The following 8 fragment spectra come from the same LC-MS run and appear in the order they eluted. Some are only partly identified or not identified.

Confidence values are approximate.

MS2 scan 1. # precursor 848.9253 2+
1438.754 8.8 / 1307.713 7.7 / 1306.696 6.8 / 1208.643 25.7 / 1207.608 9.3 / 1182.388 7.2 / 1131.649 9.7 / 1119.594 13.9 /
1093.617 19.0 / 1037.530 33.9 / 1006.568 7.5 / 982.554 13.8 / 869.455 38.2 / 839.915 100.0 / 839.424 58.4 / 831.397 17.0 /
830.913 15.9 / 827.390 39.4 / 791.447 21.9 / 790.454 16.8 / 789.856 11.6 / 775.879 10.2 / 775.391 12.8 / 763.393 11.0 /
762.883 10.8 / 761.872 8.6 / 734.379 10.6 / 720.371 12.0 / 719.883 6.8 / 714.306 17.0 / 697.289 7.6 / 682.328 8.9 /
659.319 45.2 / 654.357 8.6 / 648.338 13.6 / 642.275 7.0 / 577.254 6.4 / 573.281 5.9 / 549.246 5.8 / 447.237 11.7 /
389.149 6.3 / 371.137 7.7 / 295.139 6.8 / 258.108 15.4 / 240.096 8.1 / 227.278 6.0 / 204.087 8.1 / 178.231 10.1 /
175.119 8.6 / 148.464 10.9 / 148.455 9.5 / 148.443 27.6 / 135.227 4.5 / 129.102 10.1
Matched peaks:
- 129.102: y_1-H2O
- 447.237: y_3
- 577.254: b_6
- 659.319: y_5
- 682.328: b_13++
- 697.289: b_7-NH3
- 714.306: b_7
- 734.379: y_12++
- 762.883: y_13++
- 827.390: b_8
- 839.424: prec-H2O++
- 839.915: prec-NH3++
- 869.455: y_7
- 982.554: y_8
- 1037.530: b_10
- 1119.594: y_9
Putative peptide: NGGPNHHLPLPDNWK as its M+1 isotope (confident, 99%)
Chemical formula: C76H110N24O21
Theoretical neutral mass: 1694.8277 Da
Explained intensity: 51%
Residues whose order the peaks leave open: N1-G2, P4-H6, P9-L10, P11-D12, W14-K15

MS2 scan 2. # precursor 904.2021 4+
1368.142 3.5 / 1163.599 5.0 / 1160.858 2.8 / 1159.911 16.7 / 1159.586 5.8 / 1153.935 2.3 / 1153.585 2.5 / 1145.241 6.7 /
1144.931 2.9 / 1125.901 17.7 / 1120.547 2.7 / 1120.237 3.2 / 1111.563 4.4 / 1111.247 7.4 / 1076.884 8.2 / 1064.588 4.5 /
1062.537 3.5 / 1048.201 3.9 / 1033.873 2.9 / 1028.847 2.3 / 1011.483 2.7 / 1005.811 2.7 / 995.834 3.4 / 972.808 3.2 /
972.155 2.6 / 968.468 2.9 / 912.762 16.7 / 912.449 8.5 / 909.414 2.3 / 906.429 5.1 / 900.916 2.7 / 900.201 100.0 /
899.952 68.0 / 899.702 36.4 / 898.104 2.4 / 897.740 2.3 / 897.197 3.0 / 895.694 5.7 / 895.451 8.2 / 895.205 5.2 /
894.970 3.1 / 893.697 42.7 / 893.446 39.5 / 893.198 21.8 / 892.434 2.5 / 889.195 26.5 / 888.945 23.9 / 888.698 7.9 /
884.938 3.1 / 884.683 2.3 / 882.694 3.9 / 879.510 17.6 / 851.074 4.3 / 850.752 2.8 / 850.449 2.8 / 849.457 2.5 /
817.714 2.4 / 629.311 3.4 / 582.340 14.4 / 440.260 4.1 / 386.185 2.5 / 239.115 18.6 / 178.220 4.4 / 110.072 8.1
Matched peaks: -
Putative peptide: none found

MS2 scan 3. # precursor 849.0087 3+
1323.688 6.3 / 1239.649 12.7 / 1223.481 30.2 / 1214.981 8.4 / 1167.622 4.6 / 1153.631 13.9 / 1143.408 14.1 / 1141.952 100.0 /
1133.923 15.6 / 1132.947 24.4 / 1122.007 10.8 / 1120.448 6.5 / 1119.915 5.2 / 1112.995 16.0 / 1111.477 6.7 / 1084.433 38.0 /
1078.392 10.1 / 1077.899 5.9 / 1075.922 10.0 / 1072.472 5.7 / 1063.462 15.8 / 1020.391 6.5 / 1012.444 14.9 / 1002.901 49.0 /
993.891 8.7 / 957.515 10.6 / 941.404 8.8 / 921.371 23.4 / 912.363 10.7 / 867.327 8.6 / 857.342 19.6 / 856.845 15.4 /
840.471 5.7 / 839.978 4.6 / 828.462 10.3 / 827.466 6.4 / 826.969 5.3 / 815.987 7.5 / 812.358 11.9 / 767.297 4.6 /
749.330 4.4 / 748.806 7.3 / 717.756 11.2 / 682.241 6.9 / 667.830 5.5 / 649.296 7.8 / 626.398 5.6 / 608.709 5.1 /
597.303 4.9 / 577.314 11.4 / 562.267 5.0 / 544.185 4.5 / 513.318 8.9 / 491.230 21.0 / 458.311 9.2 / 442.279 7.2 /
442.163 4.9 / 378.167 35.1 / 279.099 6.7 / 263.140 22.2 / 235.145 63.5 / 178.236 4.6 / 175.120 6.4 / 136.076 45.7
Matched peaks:
- 136.076: Imm-Y
- 235.145: a_2
- 263.140: b_2
- 279.099: internal YD
- 378.167: b_3
- 442.163: internal YDY
- 491.230: y_4
- 562.267: y_5
- 649.296: y_6
- 748.806: y_13++
- 812.358: y_7
- 815.987: y_20+++
- 856.845: y_15++
- 857.342: y_15++ isotope
- 912.363: y_16-H2O++
- 921.371: y_16++
- 941.404: y_8
- 993.891: y_17-H2O++
- 1002.901: y_17++
- 1012.444: y_9
- 1075.922: y_18-NH3++
- 1084.433: y_18++
- 1132.947: y_19-H2O++
- 1141.952: y_19++
- 1223.481: y_20++
Putative peptide: VYDYYETDEFAVAEYSAPC(+57.02)SK and a calcium ion in place of two protons (+37.947 Da), position not fixed by the fragments (probable, 90%)

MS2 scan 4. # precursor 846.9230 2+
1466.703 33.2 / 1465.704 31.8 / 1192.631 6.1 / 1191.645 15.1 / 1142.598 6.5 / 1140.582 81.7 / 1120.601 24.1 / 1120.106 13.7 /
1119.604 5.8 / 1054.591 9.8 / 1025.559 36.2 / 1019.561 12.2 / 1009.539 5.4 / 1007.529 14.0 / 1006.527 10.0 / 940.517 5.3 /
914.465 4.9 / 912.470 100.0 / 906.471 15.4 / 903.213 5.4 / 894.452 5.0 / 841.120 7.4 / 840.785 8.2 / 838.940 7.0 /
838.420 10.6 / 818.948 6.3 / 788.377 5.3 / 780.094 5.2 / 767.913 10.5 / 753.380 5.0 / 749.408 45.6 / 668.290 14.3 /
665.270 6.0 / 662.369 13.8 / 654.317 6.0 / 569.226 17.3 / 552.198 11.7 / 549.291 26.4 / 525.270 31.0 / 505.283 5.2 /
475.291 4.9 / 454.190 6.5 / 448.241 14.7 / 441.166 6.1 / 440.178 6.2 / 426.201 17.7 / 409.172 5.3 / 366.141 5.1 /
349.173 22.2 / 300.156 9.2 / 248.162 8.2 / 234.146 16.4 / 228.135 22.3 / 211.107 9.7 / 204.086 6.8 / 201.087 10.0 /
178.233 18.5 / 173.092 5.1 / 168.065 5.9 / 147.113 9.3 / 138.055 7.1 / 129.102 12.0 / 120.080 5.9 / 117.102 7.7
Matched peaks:
- 129.102: y_1-H2O
- 147.113: y_1
- 211.107: b_2-NH3
- 228.135: b_2
- 234.146: y_2
- 349.173: y_3
- 440.178: b_4
- 441.166: internal N(-17.03)DID
- 448.241: y_4
- 549.291: y_5
- 662.369: y_6
- 668.290: b_6
- 749.408: y_7
- 788.377: y_14-H2O++
- 894.452: y_8-H2O
- 912.470: y_8
- 1025.559: y_9
- 1140.582: y_10
- 1465.704: y_13
- 1466.703: y_13 isotope
Putative peptide: VQN(-17.03)DIDIYSLTVDSK (likely, 70%)

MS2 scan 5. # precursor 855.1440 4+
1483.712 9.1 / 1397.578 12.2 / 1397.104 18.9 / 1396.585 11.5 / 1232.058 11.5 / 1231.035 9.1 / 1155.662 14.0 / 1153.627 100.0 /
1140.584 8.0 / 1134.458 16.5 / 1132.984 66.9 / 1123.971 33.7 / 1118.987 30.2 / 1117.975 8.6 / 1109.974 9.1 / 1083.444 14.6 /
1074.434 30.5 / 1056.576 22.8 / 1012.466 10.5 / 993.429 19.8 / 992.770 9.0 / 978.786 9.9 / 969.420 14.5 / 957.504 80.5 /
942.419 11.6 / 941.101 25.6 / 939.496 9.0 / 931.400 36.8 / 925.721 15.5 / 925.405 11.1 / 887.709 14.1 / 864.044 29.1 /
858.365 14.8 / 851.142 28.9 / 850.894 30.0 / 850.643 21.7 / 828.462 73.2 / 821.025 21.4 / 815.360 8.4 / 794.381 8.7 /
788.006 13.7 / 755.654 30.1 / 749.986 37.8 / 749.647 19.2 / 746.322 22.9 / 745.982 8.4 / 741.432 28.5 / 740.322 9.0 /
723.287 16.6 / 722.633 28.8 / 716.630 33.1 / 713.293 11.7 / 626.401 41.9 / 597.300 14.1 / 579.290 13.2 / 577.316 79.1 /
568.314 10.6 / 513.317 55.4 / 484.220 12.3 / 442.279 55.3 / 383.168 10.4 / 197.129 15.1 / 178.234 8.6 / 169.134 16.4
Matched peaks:
- 169.134: internal PV-CO
- 197.129: internal PV
- 383.168: b_4
- 442.279: y_4
- 484.220: b_5
- 513.317: y_5
- 568.314: y_11-H2O++
- 577.316: y_11++
- 579.290: b_6-H2O
- 597.300: b_6
- 626.401: y_6
- 722.633: b_20+++
- 741.432: y_7
- 755.654: b_21+++
- 788.006: b_22+++
- 821.025: b_23+++
- 828.462: y_8
- 850.643: prec-H2O++++
- 850.894: prec-NH3++++
- 851.142: prec-NH3++++ isotope
- 864.044: b_24+++
- 931.400: b_26+++
- 939.496: y_9-H2O
- 941.101: y_26+++
- 957.504: y_9
- 978.786: y_27+++
- 992.770: b_28+++
- 1012.466: y_28+++
- 1056.576: y_10
- 1074.434: b_20-H2O++
- 1083.444: b_20++
- 1123.971: b_21-H2O++
- 1132.984: b_21++
- 1153.627: y_11
- 1231.035: b_23++
- 1396.585: b_26++
Putative peptide: SGTHTLPVEQGDMQGHFSMSVPVESDIAPVAR plus a calcium ion in place of two protons (+37.947 Da), site not determined (possible, 40%)

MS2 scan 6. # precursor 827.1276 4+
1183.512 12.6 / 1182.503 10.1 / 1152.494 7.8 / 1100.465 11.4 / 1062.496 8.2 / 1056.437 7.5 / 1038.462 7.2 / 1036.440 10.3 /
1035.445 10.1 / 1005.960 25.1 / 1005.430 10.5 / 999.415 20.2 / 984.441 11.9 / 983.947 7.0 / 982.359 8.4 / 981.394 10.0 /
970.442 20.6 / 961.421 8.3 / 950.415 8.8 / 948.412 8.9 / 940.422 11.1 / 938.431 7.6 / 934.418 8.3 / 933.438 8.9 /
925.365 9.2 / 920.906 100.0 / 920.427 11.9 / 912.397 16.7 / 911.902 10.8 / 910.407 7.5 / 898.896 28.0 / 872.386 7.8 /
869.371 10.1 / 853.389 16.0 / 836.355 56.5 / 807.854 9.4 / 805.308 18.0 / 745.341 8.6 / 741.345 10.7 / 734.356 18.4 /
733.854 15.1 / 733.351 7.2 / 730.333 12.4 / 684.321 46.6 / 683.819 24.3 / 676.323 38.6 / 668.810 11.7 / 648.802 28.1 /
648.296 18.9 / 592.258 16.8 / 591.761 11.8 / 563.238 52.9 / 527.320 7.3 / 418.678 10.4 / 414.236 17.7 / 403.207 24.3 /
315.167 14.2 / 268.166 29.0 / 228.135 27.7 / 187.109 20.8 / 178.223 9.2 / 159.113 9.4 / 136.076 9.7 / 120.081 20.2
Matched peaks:
- 120.081: Imm-F
- 136.076: Imm-Y
- 159.113: a_2
- 187.109: b_2
- 228.135: internal VQ
- 268.166: b_3-H2O
- 315.167: internal SVQ
- 403.207: y_4
- 414.236: b_4
- 418.678: y_7++
- 527.320: b_5
- 563.238: y_5
- 676.323: y_6
- 741.345: internal PEKEQE
- 807.854: y_13++
- 836.355: y_7
- 872.386: y_14++
- 911.902: y_15-H2O++
- 912.397: y_15-NH3++
- 920.906: y_15++
- 970.442: y_16++
- 999.415: y_8
- 1005.960: y_17++
- 1035.445: b_10
- 1036.440: b_10 isotope
- 1062.496: y_18++
- 1100.465: y_9
- 1182.503: b_11
- 1183.512: b_11 isotope
Putative peptide: VSVQLEASPAFLAVPEKEQETYC(+57.02)IC(+57.02)GNGR with an iron(III) ion in place of three protons (+52.911 Da) (unlocalised) (probable, 90%)

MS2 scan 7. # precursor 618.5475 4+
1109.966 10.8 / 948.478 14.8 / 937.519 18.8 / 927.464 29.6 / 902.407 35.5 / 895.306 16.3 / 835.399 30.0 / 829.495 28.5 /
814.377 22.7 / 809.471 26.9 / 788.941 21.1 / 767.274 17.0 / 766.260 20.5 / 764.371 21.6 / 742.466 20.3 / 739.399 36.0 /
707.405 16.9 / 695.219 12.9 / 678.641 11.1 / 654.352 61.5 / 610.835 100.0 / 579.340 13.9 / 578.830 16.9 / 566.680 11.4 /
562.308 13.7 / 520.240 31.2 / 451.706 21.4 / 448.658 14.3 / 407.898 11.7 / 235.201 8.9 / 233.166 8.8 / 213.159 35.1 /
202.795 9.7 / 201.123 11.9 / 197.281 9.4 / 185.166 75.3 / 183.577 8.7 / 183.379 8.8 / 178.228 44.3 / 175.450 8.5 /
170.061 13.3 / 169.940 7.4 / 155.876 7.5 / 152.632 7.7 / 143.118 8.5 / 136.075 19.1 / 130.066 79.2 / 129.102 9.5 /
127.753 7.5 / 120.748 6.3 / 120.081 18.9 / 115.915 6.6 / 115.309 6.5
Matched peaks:
- 120.081: Imm-F
- 129.102: y_1-H2O
- 185.166: a_2
- 201.123: internal LS
- 213.159: b_2
- 562.308: y_8++
- 610.835: y_9++
- 654.352: y_10++
- 695.219: b_6
- 707.405: y_12-CH4SO++
- 739.399: y_12++
- 766.260: b_7
- 788.941: y_13++
- 809.471: y_6
- 895.306: b_8
- 937.519: y_7
Putative peptide: IVEGQDAEVGLSPWQVM(+15.99)LFRK and an iron(III) ion in place of three protons (+52.911 Da), position not fixed by the fragments (probable, 90%)

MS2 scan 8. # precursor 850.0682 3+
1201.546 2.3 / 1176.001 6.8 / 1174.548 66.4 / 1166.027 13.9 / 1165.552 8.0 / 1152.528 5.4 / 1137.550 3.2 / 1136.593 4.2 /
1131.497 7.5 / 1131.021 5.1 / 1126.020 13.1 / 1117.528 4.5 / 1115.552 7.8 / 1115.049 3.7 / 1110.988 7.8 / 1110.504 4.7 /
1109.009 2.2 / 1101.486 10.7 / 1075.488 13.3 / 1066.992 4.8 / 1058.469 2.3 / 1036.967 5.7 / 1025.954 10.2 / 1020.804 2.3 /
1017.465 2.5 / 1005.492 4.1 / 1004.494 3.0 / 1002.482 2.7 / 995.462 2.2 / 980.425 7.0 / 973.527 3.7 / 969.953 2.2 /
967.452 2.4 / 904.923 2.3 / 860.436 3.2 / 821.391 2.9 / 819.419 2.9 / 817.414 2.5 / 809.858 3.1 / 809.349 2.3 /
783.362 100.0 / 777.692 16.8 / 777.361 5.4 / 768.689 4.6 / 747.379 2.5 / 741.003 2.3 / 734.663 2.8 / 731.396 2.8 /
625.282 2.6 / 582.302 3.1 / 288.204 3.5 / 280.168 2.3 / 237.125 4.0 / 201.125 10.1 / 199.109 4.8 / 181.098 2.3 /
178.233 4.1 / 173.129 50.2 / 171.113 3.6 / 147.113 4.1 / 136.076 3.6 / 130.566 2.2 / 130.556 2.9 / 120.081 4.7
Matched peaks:
- 136.076: Imm-Y
- 147.113: y_1
- 173.129: a_2
- 201.125: b_2
- 280.168: b_3-H2O
- 731.396: y_6
- 783.362: y_19+++
- 860.436: y_7
- 973.527: y_8
- 1025.954: y_16++
- 1066.992: y_17-NH3++
- 1075.488: y_17++
- 1126.020: y_18++
- 1136.593: y_9
- 1165.552: y_19-H2O++
- 1166.027: y_19-NH3++
- 1174.548: y_19++
Putative peptide: SIPTVNENLENYYLEVNELEK with a calcium ion in place of two protons (+37.947 Da) (unlocalised) (possible, 40%)

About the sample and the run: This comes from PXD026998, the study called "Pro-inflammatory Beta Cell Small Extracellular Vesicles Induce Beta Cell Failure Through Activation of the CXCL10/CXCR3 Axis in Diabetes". The sample under study is from Mus musculus. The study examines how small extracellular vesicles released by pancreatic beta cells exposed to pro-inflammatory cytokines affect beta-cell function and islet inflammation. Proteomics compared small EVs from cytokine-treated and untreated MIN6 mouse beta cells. Pelleted small EVs lysed in 2% SDS, BCA quantified, trypsin digested overnight; nanoLC-MS/MS on Orbitrap Fusion Lumos in data-dependent mode; MaxQuant/Andromeda search against mouse SwissProt, label-free with match between runs. Sample details: strain: MIN6; material: small extracellular vesicles from beta cells; treatment: pro-inflammatory cytokines. Cleavage enzyme: trypsin. Run on Orbitrap Fusion Lumos, fragmented with HCD.